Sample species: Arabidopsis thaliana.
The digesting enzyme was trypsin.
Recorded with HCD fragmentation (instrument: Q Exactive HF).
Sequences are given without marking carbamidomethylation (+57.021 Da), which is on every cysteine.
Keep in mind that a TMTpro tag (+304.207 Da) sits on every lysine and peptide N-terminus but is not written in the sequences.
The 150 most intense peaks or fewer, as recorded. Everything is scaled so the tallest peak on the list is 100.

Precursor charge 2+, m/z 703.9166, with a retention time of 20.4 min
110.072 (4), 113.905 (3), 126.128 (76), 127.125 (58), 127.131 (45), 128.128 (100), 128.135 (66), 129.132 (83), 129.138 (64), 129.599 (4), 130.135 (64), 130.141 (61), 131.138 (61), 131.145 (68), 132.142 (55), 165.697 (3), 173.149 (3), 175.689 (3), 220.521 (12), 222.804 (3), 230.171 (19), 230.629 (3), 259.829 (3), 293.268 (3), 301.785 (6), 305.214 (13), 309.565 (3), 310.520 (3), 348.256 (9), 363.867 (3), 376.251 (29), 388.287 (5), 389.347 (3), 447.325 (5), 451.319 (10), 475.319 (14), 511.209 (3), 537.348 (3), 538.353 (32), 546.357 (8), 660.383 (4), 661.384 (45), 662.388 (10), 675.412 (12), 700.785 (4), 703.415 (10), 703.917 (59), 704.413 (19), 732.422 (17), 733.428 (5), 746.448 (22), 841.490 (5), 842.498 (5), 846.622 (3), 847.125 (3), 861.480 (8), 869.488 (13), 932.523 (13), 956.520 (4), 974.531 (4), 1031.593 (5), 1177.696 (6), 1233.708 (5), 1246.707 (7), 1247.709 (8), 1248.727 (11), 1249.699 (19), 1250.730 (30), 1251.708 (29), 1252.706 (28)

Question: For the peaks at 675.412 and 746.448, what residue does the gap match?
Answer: Observed difference: 71.036. Matching residue: alanine (A). Residue mass: 71.037.

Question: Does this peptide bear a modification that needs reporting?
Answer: No.

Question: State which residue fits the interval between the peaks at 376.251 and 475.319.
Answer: With a residue mass of 99.068, valine (V) matches the gap of 99.068.

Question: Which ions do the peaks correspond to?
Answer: 110.072: Imm-H; 126.128: reporter ion; 127.125: reporter ion; 127.131: reporter ion; 128.128: reporter ion; 128.135: reporter ion; 129.132: reporter ion; 129.138: reporter ion; 130.135: reporter ion; 130.141: reporter ion; 131.138: reporter ion; 131.145: reporter ion; 132.142: reporter ion; 305.214: intact tag; 348.256: a1; 376.251: b1; 447.325: a2; 451.319: y1; 475.319: b2; 538.353: y2; 546.357: b3; 661.384: b4; 662.388: b4+i; 675.412: y3; 703.917: precursor²⁺; 704.413: precursor²⁺+i; 732.422: b5; 733.428: b5+i; 746.448: y4; 841.490: a6; 842.498: a6+i; 861.480: y5; 869.488: b6; 932.523: y6; 956.520: b7; 1031.593: y7

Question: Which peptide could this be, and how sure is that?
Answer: AVADAHSK (0.99)

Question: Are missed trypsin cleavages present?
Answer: Missed sites: 0.

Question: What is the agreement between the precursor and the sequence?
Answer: Using the theoretical m/z of 703.9160, one obtains an error of +0.8 ppm.

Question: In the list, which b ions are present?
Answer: b1, b2, b3, b4, b5, b6 and b7.